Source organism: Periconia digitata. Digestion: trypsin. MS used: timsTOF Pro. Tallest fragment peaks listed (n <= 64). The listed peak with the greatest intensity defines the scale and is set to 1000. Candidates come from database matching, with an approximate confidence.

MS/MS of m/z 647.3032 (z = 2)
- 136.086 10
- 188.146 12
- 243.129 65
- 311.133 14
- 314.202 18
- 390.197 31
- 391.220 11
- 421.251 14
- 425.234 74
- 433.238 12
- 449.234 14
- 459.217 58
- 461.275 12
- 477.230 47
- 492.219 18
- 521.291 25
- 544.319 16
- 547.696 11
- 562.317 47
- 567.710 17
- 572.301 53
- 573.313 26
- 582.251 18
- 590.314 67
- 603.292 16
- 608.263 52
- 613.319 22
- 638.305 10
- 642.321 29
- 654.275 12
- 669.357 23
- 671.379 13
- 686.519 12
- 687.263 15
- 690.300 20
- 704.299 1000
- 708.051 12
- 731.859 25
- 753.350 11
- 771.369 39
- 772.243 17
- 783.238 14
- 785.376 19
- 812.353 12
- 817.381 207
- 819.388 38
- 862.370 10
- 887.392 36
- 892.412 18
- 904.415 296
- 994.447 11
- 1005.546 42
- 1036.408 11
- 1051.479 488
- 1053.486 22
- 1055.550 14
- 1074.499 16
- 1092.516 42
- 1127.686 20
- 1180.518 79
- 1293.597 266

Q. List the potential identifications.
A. IEFSLPDMEGR
Estimated probability: 0.99

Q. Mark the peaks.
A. 243.13 [b2]; 390.20 [b3]; 449.23 [a4]; 459.22 [b4-H2O]; 477.23 [b4]; 492.22 [y4]; 562.32 [a5]; 572.30 [b5-H2O]; 582.25 [y10-NH3^2+]; 590.31 [b5]; 638.31 [precursor-H2O^2+]; 669.36 [b6-H2O]; 704.30 [y6]; 817.38 [y7]; 887.39 [y8-NH3]; 904.42 [y8]; 1051.48 [y9]; 1180.52 [y10]; 1293.60 [precursor]

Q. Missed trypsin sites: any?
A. Zero.

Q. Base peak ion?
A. The m/z 704.299 peak is y6, meaning the last 6 residues (PDMEGR), charge 1+.

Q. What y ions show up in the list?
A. y4, y6, y7, y8, y9 and y10.